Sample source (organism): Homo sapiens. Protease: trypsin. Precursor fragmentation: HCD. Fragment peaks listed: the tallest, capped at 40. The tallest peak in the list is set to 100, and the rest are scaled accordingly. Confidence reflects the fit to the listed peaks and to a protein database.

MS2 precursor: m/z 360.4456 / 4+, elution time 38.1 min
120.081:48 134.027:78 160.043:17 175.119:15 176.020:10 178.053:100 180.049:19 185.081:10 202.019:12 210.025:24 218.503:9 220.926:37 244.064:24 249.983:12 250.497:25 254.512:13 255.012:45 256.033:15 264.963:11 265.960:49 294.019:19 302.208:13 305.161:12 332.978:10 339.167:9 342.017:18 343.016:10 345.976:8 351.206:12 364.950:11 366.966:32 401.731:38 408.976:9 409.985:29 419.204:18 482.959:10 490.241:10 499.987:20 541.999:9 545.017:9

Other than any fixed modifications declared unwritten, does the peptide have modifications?
None to report.

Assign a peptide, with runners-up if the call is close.
- FRDAFTQELRR	99%

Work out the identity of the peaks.
y1 at 175.119 | y5^2 at 351.206 | y6^2 at 401.731 | b3 at 419.204 | b4 at 490.241 | imm F at 120.081